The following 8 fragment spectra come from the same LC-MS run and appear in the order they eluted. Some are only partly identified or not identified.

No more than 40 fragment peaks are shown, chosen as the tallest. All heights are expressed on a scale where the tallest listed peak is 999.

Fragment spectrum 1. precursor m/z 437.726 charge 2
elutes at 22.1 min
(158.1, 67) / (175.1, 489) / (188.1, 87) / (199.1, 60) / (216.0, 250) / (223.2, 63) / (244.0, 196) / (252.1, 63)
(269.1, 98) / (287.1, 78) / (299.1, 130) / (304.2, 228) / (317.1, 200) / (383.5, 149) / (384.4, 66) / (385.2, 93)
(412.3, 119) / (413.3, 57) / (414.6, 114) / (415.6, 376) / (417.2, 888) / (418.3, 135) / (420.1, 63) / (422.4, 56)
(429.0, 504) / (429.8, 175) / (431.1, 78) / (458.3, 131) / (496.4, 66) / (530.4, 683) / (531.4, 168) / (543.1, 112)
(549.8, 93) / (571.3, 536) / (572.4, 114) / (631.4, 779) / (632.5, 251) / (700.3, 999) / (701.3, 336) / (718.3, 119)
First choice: no confident match

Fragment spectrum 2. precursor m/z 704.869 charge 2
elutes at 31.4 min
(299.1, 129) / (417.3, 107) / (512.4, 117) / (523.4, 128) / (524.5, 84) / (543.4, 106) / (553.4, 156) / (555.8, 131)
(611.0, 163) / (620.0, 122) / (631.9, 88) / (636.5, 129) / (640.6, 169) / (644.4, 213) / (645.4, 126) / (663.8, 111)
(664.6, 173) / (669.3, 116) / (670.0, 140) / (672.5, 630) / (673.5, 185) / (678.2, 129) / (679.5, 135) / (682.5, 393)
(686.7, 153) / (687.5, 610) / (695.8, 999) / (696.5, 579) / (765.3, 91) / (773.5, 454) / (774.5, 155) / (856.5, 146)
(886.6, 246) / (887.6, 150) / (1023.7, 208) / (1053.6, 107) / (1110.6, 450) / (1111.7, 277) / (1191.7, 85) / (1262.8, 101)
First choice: (+57.02)-LQSHIENLQNR [0.80]
Explained peaks: 299.1 b2, 417.3 y3, 512.4 y4-H2O or y8++, 523.4 b4, 555.8 y9++, 620.0 y10++, 636.5 b5, 644.4 y5, 695.8 p-H2O++, 765.3 b6, 773.5 y6, 774.5 y6 M+1, 886.6 y7, 887.6 y7 M+1, 1023.7 y8, 1110.6 y9, 1111.7 y9 M+1

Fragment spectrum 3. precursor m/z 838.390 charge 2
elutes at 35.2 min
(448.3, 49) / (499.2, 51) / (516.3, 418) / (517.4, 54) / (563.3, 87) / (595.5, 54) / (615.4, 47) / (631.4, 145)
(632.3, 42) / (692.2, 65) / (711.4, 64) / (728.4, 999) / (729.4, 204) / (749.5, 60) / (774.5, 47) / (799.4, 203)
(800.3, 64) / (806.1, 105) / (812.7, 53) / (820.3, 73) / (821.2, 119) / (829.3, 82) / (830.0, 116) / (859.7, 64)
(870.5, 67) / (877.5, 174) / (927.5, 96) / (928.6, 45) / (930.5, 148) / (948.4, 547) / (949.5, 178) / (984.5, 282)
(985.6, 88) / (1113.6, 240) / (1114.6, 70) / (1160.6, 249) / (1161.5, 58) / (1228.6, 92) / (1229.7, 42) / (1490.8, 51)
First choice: GKFDDEGGAAPN(+0.98)NNLR [0.95]
Calculated monoisotopic mass: 1674.7598 Da | Organism: Staphylococcus aureus
Explained peaks: 448.3 b4, 499.2 y4-NH3, 516.3 y4, 517.4 y4 M+1, 563.3 b5, 631.4 y5, 632.3 y5 M+1, 692.2 b6, 711.4 y6-NH3, 728.4 y6, 729.4 y6 M+1, 749.5 b7, 799.4 y7, 800.3 y7 M+1, 829.3 p-H2O++, 870.5 y8, 877.5 b9, 927.5 y9, 928.6 y9 M+1, 930.5 b10-H2O, 948.4 b10, 949.5 b10 M+1, 984.5 y10, 985.6 y10 M+1, 1113.6 y11, 1114.6 y11 M+1, 1160.6 b12, 1161.5 b12 M+1, 1228.6 y12, 1229.7 y12 M+1, 1490.8 y14

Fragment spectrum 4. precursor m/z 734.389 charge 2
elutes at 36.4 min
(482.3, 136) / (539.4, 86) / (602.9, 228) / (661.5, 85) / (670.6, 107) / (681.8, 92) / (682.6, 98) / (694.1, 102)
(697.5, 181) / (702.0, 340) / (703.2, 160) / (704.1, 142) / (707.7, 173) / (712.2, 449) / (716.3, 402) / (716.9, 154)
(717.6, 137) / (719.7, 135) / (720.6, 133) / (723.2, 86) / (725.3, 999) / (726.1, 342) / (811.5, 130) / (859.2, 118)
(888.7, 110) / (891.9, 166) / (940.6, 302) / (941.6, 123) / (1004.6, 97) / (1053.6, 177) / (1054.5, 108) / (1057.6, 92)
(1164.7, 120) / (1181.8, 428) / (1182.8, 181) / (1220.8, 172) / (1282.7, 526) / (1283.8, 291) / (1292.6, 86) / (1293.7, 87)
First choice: (+57.02)-KTQLEETVAYTK [0.50]; else K(+57.02)TQLEETVAYTK [0.25]
Positional isomers that this scan does not fully resolve.
Explained peaks, assuming the first: 482.3 y4, 682.6 y6, 725.3 p-H2O++, 811.5 y7, 940.6 y8, 941.6 y8 M+1, 1053.6 y9, 1054.5 y9 M+1, 1057.6 b9, 1164.7 y10-NH3, 1181.8 y10, 1182.8 y10 M+1, 1220.8 b10, 1282.7 y11, 1283.8 y11 M+1

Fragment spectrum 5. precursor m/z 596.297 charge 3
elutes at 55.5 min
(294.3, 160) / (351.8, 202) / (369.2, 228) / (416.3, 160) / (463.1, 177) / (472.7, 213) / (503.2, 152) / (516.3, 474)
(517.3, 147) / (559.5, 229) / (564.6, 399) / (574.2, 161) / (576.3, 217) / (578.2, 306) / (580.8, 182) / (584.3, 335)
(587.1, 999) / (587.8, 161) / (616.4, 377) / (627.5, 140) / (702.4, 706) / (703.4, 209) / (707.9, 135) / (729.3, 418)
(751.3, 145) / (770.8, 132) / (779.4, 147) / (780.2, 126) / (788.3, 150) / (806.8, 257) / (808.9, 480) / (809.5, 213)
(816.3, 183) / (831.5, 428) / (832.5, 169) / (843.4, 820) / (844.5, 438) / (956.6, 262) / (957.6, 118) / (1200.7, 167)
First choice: IVREESELEDAFH(+57.02)R [0.75]
Explained peaks: 294.3 y4++, 351.8 y5++, 369.2 y2, 416.3 y6++, 472.7 y7++, 516.3 y3, 517.3 y3 M+1, 580.8 y9++, 627.5 b11-H2O++ or b5, 702.4 y5, 703.4 y5 M+1, 788.3 y12++, 806.8 b13++, 831.5 y6, 832.5 y6 M+1, 843.4 b7, 844.5 b7 M+1, 956.6 b8, 957.6 b8 M+1, 1200.7 b10

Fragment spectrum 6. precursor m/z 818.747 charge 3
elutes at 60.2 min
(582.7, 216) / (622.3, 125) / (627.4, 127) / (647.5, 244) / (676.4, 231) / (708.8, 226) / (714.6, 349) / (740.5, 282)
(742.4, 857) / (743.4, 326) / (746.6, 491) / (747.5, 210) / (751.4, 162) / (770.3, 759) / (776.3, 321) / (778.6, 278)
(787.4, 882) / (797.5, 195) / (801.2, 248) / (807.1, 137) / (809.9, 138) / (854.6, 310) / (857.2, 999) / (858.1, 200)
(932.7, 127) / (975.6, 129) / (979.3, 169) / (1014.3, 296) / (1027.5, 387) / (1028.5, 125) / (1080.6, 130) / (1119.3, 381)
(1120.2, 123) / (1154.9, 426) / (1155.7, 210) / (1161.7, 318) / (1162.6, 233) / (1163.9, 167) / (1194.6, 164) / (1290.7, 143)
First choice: RLVEEN(+0.98)GVEHEGELDRYPLAK [0.98]
Calculated monoisotopic mass: 2453.2187 Da | Organism: Staphylococcus aureus
Explained peaks: 582.7 b10++, 622.3 b16+++, 627.4 b5, 647.5 b11++, 708.8 b18+++, 714.6 y12++, 740.5 b13++, 742.4 b6, 743.4 b6 M+1, 746.6 b19+++, 770.3 b20+++, 854.6 b15++, 857.2 y15++, 932.7 b16++, 975.6 y8, 979.3 y17++, 1014.3 b17++, 1027.5 b9, 1028.5 b9 M+1, 1119.3 b19++, 1154.9 b20++, 1161.7 y10, 1162.6 y10 M+1, 1290.7 y11

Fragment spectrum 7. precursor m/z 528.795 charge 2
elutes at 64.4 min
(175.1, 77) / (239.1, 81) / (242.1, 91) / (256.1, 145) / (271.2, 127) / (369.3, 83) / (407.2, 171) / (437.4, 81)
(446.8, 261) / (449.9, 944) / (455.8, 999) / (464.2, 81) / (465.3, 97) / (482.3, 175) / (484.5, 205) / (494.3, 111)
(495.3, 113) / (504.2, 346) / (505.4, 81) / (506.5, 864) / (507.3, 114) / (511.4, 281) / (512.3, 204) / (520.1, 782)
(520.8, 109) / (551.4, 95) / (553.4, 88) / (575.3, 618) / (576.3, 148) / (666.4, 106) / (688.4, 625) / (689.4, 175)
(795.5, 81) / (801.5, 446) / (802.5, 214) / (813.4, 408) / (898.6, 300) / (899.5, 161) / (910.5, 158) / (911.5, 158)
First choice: (+57.02)-TPIIAGNWK [0.55]
Explained peaks: 256.1 b2, 369.3 b3, 449.9 y8++, 464.2 b4-H2O, 482.3 b4, 504.2 y4, 505.4 y4 M+1, 520.1 p-H2O++, 553.4 b5, 575.3 y5, 576.3 y5 M+1, 688.4 y6, 689.4 y6 M+1, 801.5 y7, 802.5 y7 M+1, 898.6 y8, 899.5 y8 M+1, 910.5 b8

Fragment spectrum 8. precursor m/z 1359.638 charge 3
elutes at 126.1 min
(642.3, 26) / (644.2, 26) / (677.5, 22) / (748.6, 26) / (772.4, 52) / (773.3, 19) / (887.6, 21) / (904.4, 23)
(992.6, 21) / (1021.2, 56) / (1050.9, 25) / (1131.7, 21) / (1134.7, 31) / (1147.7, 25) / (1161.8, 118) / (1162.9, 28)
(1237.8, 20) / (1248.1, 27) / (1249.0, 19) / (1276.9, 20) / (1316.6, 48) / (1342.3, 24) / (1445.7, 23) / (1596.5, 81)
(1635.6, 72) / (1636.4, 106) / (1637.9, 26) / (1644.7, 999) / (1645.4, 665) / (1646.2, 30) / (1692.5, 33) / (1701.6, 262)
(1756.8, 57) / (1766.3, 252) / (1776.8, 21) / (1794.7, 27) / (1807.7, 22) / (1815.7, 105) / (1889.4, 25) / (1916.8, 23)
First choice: TVTFVELPGDEEESYQIVGSAESDAFN(+0.98)GKISNESPMAK [0.45]; else TVTFVELPGDEEESYQIVGSAESDAFNGKISN(+0.98)ESPMAK [0.05]
Positional isomers that this scan does not fully resolve.
Explained peaks, assuming the first: 644.2 y6-H2O, 677.5 b6, 772.4 b7-H2O, 773.3 b7-H2O M+1, 887.6 b8, 992.6 y19++, 1021.2 y20++, 1161.8 y11, 1162.9 y11 M+1, 1644.7 y31++

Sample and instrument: The biological source of the sample is Staphylococcus aureus subsp. aureus str. Newman. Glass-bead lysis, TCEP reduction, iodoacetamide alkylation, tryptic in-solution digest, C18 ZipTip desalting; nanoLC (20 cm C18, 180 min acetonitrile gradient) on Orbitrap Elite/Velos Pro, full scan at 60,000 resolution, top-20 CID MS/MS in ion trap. Conditions of this sample: strain: Newman; material: cells; medium: chemically defined medium without methionine; treatment: methionine addition after methionine deprivation; dose: 10 mM methionine; time: 60 min after methionine addition; method: Orbitrap Elite, label-free. The peptides result from digestion with trypsin. Method used for fragmentation: CID. MS2 resolution: low (0.5 m/z tolerance).